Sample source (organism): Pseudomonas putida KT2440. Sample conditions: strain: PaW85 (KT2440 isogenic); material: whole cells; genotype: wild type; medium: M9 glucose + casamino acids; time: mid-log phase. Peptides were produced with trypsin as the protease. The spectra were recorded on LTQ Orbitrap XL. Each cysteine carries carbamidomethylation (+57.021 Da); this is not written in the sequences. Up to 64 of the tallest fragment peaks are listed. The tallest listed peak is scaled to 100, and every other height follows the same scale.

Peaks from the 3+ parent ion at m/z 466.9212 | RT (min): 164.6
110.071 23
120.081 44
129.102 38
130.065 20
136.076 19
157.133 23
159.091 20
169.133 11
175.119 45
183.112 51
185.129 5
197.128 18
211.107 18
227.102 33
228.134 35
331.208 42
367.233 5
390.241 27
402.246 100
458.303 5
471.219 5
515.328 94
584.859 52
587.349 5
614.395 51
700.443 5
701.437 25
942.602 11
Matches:
#1 LNDQWQVLAGVR (prob. 99%)
PTMs: none
Calculated mass: 1397.7415 Da
Source protein: Outer membrane ferric siderophore receptor (PP_0267, Q88R67)
Species: Pseudomonas putida
Neutral mass: 1397.742 Da
Annotation:
110.071 23 ?
120.081 44 ?
129.102 38 ?
130.065 20 ?
136.076 19 ?
157.133 23 int LA-CO
159.091 20 immonium W
169.133 11 ?
175.119 45 y(1)
183.112 51 ?
185.129 5 int LA
197.128 18 ?
211.107 18 b(2)-NH3
227.102 33 ?
228.134 35 b(2)
331.208 42 y(3)
367.233 5 ?
390.241 27 ?
402.246 100 y(4)
458.303 5 ?
471.219 5 b(4)
515.328 94 y(5)
584.859 52 ?
587.349 5 ?
614.395 51 y(6)
700.443 5 ?
701.437 25 ?
942.602 11 ?